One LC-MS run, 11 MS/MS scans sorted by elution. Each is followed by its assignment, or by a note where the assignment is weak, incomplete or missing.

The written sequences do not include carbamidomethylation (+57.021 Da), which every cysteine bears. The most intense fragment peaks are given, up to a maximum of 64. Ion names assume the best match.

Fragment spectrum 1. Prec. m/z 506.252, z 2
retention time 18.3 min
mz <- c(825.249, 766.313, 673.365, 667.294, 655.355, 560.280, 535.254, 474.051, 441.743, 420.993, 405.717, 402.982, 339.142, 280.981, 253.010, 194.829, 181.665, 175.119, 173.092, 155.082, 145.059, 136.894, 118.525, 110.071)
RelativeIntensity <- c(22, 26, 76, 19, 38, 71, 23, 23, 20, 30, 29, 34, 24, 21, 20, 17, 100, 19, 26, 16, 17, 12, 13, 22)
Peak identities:
ion	m/z
immonium H	110.071
y1	175.119
b4	339.142
y7^2	405.717
y5	560.280
y6-H2O	655.355
y6	673.365
Leading candidate: GGSHLEQAGR
Confidence: 90%

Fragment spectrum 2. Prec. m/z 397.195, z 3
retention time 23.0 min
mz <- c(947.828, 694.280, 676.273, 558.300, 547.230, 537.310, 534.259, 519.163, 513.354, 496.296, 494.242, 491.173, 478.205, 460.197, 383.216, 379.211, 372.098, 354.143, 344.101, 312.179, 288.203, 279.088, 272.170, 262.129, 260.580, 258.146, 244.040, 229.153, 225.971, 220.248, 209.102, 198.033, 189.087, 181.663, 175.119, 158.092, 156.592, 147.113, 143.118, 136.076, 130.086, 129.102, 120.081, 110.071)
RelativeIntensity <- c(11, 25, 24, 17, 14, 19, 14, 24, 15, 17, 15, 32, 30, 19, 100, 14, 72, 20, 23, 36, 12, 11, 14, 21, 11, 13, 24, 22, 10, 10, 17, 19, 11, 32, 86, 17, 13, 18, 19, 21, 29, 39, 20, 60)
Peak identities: none
Leading candidate: not identified

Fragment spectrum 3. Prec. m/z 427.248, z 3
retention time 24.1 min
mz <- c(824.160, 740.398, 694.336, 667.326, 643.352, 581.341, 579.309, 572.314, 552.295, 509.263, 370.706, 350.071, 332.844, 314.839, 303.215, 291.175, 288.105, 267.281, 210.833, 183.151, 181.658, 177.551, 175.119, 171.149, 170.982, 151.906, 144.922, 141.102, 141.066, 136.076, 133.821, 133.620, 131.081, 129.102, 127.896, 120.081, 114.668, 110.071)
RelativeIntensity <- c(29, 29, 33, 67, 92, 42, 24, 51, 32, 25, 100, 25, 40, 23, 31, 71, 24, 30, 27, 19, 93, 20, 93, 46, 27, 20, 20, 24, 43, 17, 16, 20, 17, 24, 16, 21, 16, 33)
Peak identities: none
Leading candidate: none found

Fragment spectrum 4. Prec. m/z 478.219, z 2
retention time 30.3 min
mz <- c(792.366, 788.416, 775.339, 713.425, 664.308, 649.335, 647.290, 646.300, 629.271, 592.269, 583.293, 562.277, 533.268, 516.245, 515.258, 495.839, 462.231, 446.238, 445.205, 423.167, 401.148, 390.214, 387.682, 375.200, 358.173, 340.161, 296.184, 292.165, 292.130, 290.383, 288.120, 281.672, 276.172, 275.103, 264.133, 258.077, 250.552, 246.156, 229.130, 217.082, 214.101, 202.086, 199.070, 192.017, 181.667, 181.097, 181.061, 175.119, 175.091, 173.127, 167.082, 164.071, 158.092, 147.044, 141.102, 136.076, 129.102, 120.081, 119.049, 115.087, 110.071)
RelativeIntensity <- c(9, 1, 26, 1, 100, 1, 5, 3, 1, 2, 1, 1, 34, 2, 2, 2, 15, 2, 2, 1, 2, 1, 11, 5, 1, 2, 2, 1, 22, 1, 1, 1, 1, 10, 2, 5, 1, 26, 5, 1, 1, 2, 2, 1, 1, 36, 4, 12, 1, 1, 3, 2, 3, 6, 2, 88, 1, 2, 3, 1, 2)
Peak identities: none
Leading candidate: none found

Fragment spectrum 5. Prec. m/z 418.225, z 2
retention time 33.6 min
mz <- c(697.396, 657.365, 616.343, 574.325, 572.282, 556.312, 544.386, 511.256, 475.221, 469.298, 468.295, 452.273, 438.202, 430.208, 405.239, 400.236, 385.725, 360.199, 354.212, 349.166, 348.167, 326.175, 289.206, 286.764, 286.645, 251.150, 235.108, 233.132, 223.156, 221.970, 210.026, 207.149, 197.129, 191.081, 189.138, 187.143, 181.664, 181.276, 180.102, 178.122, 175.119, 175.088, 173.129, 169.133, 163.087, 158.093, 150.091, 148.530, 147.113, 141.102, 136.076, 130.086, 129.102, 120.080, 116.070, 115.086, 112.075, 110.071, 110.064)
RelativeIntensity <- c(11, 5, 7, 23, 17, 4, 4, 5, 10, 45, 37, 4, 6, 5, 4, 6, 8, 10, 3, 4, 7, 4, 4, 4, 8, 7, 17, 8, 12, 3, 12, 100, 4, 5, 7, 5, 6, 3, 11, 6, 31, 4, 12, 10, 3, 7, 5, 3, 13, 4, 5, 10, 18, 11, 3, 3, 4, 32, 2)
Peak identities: none
Leading candidate: not identified

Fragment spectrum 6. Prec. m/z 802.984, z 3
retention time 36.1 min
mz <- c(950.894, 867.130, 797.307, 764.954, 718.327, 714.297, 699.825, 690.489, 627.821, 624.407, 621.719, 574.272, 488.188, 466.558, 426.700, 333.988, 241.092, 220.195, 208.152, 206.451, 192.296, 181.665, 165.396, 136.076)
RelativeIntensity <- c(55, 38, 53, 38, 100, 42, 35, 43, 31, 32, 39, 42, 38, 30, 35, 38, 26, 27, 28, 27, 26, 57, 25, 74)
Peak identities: none
Leading candidate: no peptide assigned

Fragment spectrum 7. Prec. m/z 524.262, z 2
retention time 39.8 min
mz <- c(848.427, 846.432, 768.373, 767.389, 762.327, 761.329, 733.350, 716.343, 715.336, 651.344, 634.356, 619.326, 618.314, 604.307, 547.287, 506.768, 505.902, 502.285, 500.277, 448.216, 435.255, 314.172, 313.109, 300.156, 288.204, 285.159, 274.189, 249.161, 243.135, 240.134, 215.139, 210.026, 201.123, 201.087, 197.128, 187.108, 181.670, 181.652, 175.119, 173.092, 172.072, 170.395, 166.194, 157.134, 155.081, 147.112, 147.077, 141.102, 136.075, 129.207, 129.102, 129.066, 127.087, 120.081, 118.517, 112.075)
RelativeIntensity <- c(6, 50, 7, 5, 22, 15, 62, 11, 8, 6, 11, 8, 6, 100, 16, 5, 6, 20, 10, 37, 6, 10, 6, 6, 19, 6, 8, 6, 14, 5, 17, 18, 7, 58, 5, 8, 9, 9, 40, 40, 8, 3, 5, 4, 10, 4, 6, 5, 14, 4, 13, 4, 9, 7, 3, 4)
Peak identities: none
Leading candidate: not identified

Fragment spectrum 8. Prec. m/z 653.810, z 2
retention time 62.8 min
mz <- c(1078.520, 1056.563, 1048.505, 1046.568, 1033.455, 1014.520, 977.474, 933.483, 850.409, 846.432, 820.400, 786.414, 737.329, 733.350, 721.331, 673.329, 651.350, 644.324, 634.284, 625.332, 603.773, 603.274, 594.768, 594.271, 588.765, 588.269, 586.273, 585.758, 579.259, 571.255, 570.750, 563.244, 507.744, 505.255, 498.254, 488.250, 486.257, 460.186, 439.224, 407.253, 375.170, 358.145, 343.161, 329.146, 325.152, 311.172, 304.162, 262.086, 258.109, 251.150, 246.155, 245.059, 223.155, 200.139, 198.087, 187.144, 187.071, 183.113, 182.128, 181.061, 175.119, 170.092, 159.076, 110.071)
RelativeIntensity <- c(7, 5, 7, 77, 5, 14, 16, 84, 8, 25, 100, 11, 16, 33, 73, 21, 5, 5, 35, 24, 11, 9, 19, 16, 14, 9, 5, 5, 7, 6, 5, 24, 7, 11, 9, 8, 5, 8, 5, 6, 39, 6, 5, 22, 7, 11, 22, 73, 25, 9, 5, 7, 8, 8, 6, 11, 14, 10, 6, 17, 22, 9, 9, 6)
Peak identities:
ion	m/z
a2	159.076
y1	175.119
b2	187.071
b3	258.109
y2	304.162
b4	329.146
b5	460.186
y5	563.244
y6	634.284
y7	733.350
y8	846.432
y9	977.474
y10	1048.505
Leading candidate: DAAAMLVAGSDER isolated at M+1
Confidence: 90%
Probable second peptide in the scan: NM[Oxidation]LLVSECVAR/2 at m/z 654.33, with y2 246.155, b2 262.086, b3 375.170, y4 505.255, y6 721.331, y7 820.400, y8 933.483, y9 1046.568

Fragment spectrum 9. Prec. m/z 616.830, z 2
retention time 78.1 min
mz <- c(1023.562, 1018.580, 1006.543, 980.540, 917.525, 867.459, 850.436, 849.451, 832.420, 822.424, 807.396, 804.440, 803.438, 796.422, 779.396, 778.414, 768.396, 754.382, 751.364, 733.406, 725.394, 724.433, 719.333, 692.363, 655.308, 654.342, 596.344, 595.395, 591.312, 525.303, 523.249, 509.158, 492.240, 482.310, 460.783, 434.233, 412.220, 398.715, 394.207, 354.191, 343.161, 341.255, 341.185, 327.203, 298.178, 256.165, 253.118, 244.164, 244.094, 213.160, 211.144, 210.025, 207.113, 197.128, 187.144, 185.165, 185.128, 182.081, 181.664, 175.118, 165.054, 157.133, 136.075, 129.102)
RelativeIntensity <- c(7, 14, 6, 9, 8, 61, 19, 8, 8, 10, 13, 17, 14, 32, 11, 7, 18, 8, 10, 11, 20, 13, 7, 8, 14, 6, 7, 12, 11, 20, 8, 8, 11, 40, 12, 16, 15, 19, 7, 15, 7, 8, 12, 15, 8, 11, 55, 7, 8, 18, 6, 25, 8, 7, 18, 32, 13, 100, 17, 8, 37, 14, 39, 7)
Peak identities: none
Leading candidate: none found

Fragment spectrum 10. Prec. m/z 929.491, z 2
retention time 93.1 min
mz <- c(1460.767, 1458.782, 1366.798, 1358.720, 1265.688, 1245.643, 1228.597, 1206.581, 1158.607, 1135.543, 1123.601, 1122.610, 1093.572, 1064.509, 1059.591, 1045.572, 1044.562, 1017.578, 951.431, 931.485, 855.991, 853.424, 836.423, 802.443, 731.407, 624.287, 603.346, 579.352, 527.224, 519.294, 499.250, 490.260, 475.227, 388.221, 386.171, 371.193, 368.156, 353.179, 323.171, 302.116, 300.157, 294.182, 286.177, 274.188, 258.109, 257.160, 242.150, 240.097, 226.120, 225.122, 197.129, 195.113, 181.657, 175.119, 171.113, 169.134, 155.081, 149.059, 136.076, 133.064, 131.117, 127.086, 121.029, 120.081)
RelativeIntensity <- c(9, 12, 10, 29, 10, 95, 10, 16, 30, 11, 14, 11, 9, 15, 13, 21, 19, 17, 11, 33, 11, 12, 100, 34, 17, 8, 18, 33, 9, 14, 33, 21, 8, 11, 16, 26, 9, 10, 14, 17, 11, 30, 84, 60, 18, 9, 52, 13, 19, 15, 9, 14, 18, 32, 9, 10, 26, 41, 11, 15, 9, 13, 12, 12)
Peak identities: none
Leading candidate: none found

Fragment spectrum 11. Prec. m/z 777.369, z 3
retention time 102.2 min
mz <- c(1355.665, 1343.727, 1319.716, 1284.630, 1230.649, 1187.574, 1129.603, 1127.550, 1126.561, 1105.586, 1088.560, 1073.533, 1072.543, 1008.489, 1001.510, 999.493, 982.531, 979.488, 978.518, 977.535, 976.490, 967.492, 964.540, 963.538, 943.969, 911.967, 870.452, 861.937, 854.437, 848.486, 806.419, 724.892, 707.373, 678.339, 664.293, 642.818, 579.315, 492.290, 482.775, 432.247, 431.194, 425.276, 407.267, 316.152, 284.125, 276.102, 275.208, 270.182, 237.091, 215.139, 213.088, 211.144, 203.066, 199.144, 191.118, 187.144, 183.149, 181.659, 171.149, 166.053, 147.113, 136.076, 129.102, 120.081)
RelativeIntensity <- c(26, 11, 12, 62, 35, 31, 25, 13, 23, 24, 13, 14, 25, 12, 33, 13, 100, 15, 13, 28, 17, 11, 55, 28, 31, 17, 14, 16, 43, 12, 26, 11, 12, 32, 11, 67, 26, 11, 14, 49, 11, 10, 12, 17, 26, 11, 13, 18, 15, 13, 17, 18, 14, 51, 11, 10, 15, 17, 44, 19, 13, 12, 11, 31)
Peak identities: none
Leading candidate: not identified
A peptide near this m/z would explain some peaks: VVAPDAFFQFPTSK/2 at m/z 777.40, with y1 147.113, b2 199.144, b3 270.182, y4 432.247, y5 579.315, y6 707.373, y7 854.437, y8 1001.510, y9 1072.543, y10 1187.574, y11 1284.630, y12 1355.665

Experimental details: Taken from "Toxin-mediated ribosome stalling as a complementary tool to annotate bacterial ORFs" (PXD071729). Sample source (organism): Mycobacterium tuberculosis H37Rv. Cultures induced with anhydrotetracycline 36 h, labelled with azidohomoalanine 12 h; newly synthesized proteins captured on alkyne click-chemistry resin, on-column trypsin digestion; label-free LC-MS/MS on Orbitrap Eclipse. Protease for the digest: trypsin. Instrument for these spectra: Orbitrap Eclipse.